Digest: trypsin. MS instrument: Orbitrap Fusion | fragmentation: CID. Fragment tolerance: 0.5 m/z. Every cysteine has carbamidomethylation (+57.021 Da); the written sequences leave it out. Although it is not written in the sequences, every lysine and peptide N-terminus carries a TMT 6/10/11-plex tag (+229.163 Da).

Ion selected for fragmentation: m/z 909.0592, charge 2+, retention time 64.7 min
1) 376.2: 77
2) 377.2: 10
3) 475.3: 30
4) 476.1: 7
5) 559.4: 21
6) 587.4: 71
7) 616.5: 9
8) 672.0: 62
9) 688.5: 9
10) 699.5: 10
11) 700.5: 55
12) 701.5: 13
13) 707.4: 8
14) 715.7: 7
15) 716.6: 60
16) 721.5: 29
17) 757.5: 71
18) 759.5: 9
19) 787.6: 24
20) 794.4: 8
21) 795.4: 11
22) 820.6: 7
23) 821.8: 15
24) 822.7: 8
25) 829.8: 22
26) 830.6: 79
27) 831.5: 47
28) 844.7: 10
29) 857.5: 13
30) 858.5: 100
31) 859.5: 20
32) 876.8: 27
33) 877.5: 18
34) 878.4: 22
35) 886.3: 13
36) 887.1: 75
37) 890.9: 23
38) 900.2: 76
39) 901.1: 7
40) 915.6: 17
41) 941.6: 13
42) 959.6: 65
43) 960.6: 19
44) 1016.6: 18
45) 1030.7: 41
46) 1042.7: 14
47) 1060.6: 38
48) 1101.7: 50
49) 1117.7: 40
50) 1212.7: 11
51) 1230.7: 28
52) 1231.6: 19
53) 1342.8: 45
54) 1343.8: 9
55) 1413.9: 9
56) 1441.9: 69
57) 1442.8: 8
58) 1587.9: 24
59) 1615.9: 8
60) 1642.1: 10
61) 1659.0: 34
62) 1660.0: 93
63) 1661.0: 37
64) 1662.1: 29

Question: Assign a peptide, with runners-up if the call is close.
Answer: KEAATTGPQVK
Estimated confidence: 0.99

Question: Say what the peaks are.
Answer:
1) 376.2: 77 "y1"
2) 377.2: 10 "y1 isotope"
3) 475.3: 30 "y2"
4) 476.1: 7 "n/a"
5) 559.4: 21 "a1"
6) 587.4: 71 "b1"
7) 616.5: 9 "n/a"
8) 672.0: 62 "b9++"
9) 688.5: 9 "a2"
10) 699.5: 10 "b2-NH3"
11) 700.5: 55 "y4"
12) 701.5: 13 "y4 isotope"
13) 707.4: 8 "n/a"
14) 715.7: 7 "n/a"
15) 716.6: 60 "b2"
16) 721.5: 29 "b10++"
17) 757.5: 71 "y5"
18) 759.5: 9 "a3"
19) 787.6: 24 "b3"
20) 794.4: 8 "n/a"
21) 795.4: 11 "n/a"
22) 820.6: 7 "n/a"
23) 821.8: 15 "n/a"
24) 822.7: 8 "n/a"
25) 829.8: 22 "n/a"
26) 830.6: 79 "a4"
27) 831.5: 47 "n/a"
28) 844.7: 10 "n/a"
29) 857.5: 13 "n/a"
30) 858.5: 100 "y6 or b4"
31) 859.5: 20 "n/a"
32) 876.8: 27 "n/a"
33) 877.5: 18 "n/a"
34) 878.4: 22 "n/a"
35) 886.3: 13 "n/a"
36) 887.1: 75 "n/a"
37) 890.9: 23 "n/a"
38) 900.2: 76 "precursor-H2O++"
39) 901.1: 7 "n/a"
40) 915.6: 17 "n/a"
41) 941.6: 13 "b5-H2O"
42) 959.6: 65 "y7"
43) 960.6: 19 "y7 isotope"
44) 1016.6: 18 "n/a"
45) 1030.7: 41 "y8"
46) 1042.7: 14 "b6-H2O"
47) 1060.6: 38 "b6"
48) 1101.7: 50 "y9"
49) 1117.7: 40 "b7"
50) 1212.7: 11 "y10-H2O"
51) 1230.7: 28 "y10"
52) 1231.6: 19 "y10 isotope"
53) 1342.8: 45 "b9"
54) 1343.8: 9 "b9 isotope"
55) 1413.9: 9 "a10"
56) 1441.9: 69 "b10"
57) 1442.8: 8 "b10 isotope"
58) 1587.9: 24 "n/a"
59) 1615.9: 8 "n/a"
60) 1642.1: 10 "n/a"
61) 1659.0: 34 "n/a"
62) 1660.0: 93 "n/a"
63) 1661.0: 37 "n/a"
64) 1662.1: 29 "n/a"

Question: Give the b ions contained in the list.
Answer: b1, b2, b3, b6, b7, b9 and b10.

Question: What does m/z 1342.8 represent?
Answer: It is b9 at m/z 1342.8: the first 9 residues (KEAATTGPQ), charge 1+.

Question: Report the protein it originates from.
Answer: Zinc finger CCCH domain-containing protein 18 (ZC3H18, Q86VM9), residues 500 to 510.